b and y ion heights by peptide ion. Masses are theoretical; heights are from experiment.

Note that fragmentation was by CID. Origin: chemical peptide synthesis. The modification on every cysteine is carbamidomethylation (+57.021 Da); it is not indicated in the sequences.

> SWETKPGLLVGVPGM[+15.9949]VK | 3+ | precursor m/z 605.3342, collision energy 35
246.18   5 <y2>
274.12   22 <b2>
401.73   6 <y8++>
403.16   5 <b3>
450.24   2 <y4>
458.27   2 <y9++>
504.21   9 <b4>
506.78   6 <b9++>
514.81   2 <y10++>
543.32   2 <y11++>
547.29   100 <y5>
556.31   22 <b10++>
584.82   16 <b11++>
591.85   5 <y12++>
632.30   23 <b5>
634.36   17 <b12++>
646.36   10 <y6>
655.90   3 <y13++>
682.88   1 <b13++>
703.38   52 <y7>
706.42   16 <y14++>
770.94   66 <y15++>
784.91   2 <b15++>
786.38   2 <b7>
802.45   9 <y8>
834.44   2 <b16++>
899.46   3 <b8>
1012.55   9 <b9>
1168.64   3 <b11>

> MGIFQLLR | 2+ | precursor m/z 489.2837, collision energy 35
175.12   10 <y1>
189.07   18 <b2>
265.18   1 <y4++>
288.20   26 <y2>
302.15   34 <b3>
338.71   2 <y5++>
395.25   16 <y6++>
401.29   22 <y3>
423.76   6 <y7++>
449.22   8 <b4>
529.35   38 <y4>
577.28   7 <b5>
676.41   100 <y5>
690.36   9 <b6>
789.50   15 <y6>
803.45   12 <b7>
846.52   39 <y7>

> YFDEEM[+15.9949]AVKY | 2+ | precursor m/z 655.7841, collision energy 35
310.18   41 <y2>
311.14   16 <b2>
409.24   4 <y3>
426.17   6 <b3>
480.28   6 <y4>
500.72   1 <y8++>
555.21   5 <b4>
565.25   13 <b9++>
574.25   4 <y9++>
627.32   9 <y5>
684.25   3 <b5>
756.36   7 <y6>
831.29   4 <b6>
885.40   9 <y7>
902.32   8 <b7>
1000.43   57 <y8>
1001.39   100 <b8>
1129.49   11 <b9>
1147.50   5 <y9>

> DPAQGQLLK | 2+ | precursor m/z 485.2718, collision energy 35
147.11   8 <y1>
213.09   18 <b2>
260.20   12 <y2>
284.12   33 <b3>
343.71   1 <y6++>
373.28   12 <y3>
379.23   19 <y7++>
412.18   46 <b4>
427.76   33 <y8++>
469.20   5 <b5>
501.34   6 <y4>
558.36   100 <y5>
597.26   8 <b6>
686.42   53 <y6>
710.35   13 <b7>
757.46   34 <y7>
823.43   34 <b8>